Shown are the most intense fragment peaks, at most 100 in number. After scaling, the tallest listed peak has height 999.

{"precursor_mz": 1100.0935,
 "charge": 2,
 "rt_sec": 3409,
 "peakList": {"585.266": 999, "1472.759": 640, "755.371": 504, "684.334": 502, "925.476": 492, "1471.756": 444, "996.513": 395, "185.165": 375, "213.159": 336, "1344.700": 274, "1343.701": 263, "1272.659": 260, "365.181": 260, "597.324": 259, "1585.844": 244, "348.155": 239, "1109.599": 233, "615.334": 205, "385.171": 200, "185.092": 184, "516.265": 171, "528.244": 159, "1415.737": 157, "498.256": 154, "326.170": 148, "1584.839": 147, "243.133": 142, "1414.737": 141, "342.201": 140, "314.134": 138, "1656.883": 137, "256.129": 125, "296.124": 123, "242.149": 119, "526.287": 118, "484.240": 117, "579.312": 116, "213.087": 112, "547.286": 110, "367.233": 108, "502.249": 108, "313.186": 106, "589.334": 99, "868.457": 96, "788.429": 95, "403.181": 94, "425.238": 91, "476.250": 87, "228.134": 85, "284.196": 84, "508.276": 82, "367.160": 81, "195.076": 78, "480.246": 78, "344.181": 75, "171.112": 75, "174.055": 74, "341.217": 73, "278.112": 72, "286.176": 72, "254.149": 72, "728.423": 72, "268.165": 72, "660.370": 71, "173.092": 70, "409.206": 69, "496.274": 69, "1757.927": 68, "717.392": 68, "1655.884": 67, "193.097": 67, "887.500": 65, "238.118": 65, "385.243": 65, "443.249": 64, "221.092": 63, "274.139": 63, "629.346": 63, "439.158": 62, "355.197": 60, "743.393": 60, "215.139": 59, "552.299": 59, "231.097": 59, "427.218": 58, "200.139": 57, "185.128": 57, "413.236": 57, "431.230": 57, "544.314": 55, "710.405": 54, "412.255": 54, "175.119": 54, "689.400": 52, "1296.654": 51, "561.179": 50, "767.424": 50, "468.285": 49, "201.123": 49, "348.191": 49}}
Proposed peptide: VIETTALGAAYLAGLAVGYW(+31.99)K
Probability: 90%
Modified residues: dioxidation on W20
Molecular formula: C103H159N23O30
Mass error: +4.6 ppm
Explained intensity: 72%
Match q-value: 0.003
Protein: Glycerol kinase (glpK, F4LVR2)
Location: 433-453
Species: Tepidanaerobacter acetatoxydans
Assignments:
- 365.18: y2
- 528.24: y3
- 585.27: y4
- 684.33: y5
- 755.37: y6
- 868.46: y7
- 925.48: y8
- 996.51: y9
- 1109.60: y10
- 1272.66: y11
- 1343.70: y12
- 1414.74: y13
- 1471.76: y14
- 1584.84: y15
- 1655.88: y16
- 213.16: b2
- 342.20: b3
- 443.25: b4
- 615.33: b6
- 728.42: b7
- 348.16: y2-NH3
- 425.24: b4-H2O
- 526.29: b5-H2O
- 597.32: b6-H2O
- 710.41: b7-H2O
- 767.42: b8-H2O
- 185.17: a2
- 171.11: int LG
- 173.09: int TA
- 185.13: int AL
- 193.10: int GY-CO
- 213.09: int ET-H2O
- 215.14: int IE-CO
- 221.09: int GY
- 228.13: int AVG
- 231.10: int ET
- 242.15: int ALG
- 243.13: int IE
- 256.13: int TTA-H2O
- 268.17: int TAL-H2O
- 274.14: int TTA
- 284.20: int LAV
- 286.18: int TAL
- 313.19: int ALGA
- 326.17: int IET-H2O
- 341.22: int GLAV
- 344.18: int IET
- 348.19: int AYL
- 403.18: int ETTA
- 439.16: int GYW(+31.99)
- 1344.70: y12 13C
- 1415.74: y13 13C
- 1472.76: y14 13C
- 1585.84: y15 13C

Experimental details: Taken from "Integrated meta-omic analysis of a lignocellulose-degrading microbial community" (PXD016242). Recorded for this sample: organism: SEM1b microbial consortium (Ruminiclostridium thermocellum, Coprothermobacter proteolyticus, Methanothermobacter thermautotrophicus and others); material: cells from culture; medium: spruce cellulose medium; time: 18 h. enzyme=trypsin. Recorded with HCD fragmentation (instrument: Q Exactive).